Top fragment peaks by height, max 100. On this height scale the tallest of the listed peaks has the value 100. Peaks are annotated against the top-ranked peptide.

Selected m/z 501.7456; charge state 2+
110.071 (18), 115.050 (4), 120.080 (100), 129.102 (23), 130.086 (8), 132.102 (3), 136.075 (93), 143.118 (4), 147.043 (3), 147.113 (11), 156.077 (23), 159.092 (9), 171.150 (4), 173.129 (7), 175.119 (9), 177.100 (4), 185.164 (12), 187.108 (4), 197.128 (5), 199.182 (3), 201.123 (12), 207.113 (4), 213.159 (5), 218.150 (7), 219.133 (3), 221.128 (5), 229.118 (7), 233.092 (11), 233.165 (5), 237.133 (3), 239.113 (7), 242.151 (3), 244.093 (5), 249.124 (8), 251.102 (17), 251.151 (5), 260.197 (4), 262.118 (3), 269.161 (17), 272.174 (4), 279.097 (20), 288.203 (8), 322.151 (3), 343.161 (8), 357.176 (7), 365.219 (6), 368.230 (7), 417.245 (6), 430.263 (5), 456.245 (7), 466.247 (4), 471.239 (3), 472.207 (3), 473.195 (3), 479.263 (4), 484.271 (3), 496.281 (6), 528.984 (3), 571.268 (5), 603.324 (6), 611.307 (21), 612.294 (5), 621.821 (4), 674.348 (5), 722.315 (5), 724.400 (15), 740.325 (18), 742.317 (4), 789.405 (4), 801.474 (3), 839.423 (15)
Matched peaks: 156.077: y1 +H, 269.161: y2 +L, 368.230: y3 +V, 496.281: y4 +Q, 611.307: y5 +D, 724.400: y6 +L, 839.423: y7 +D, 279.097: b2 +YD, 251.151: y2-H2O, 479.263: y4-NH3, 251.102: a2, 343.161: internal-DQV, 357.176: internal-LDQ, 456.245: internal-LDQV, 110.071: imm. H, 136.075: imm. Y
Candidate peptides:
1) YDLDQVLH (prob. 99%)
Mods: none
Chemical formula: C45H67N11O15
Calculated mass: 1001.4818 Da
Intensity explained: 40%
Bond coverage: 7 of 7
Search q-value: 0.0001
Measured neutral mass: 1001.477 Da

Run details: The material is from Cricetulus griseus. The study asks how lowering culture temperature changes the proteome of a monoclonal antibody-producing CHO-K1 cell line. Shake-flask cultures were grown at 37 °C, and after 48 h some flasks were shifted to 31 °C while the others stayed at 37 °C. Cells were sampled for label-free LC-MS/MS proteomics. The digesting enzyme was trypsin. Which instrument and fragmentation? Orbitrap Eclipse and HCD.